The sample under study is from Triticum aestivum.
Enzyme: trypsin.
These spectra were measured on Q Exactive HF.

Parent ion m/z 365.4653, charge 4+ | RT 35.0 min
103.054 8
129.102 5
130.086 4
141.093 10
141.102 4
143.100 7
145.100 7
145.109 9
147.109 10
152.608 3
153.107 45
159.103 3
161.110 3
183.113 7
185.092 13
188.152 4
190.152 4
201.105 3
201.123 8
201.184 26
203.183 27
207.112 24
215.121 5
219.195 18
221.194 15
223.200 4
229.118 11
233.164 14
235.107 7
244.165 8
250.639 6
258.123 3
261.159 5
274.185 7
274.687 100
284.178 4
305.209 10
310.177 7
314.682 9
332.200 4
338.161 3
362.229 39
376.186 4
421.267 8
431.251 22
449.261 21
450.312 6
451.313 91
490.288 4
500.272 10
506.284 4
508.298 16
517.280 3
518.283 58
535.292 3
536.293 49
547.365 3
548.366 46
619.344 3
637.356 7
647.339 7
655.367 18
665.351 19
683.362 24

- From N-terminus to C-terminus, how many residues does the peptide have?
  A total of 8 residues.

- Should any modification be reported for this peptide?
  Yes, the peptide bears an iTRAQ 8-plex tag on the N-terminus and an iTRAQ 8-plex tag on K8.

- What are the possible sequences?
    [+304.2054]-GSSFLDPK[+304.2054] (0.99)

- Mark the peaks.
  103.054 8 ?
129.102 5 ?
130.086 4 ?
141.093 10 ?
141.102 4 ?
143.100 7 ?
145.100 7 ?
145.109 9 ?
147.109 10 ?
152.608 3 ?
153.107 45 ?
159.103 3 ?
161.110 3 ?
183.113 7 ?
185.092 13 ?
188.152 4 ?
190.152 4 ?
201.105 3 ?
201.123 8 int(LD-CO)
201.184 26 ?
203.183 27 ?
207.112 24 int(SF-CO)
215.121 5 ?
219.195 18 ?
221.194 15 ?
223.200 4 ?
229.118 11 int(LD)
233.164 14 int(FL-CO)
235.107 7 int(SF)
244.165 8 ?
250.639 6 ?
258.123 3 ?
261.159 5 int(FL)
274.185 7 ?
274.687 100 y2++
284.178 4 ?
305.209 10 intact tag
310.177 7 ?
314.682 9 ?
332.200 4 y3++
338.161 3 ?
362.229 39 b1+
376.186 4 int(FLD)
421.267 8 a2+
431.251 22 b2-H2O+
449.261 21 b2+
450.312 6 ?
451.313 91 y1+
490.288 4 ?
500.272 10 ?
506.284 4 ?
508.298 16 a3+
517.280 3 ?
518.283 58 b3-H2O+
535.292 3 ?
536.293 49 b3+
547.365 3 ?
548.366 46 y2+
619.344 3 ?
637.356 7 ?
647.339 7 ?
655.367 18 a4+
665.351 19 b4-H2O+
683.362 24 b4+

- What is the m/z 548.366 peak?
  For m/z 548.366, the assignment is y2+: the last 2 residues (PK), charge 1+.

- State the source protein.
  Oxygen-evolving enhancer protein 1, chloroplastic (PSBO, P27665), residues 231 to 238; it is shared, with other genes numbering 3.

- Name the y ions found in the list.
  y1, y2 and y3.

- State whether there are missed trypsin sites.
  It has none.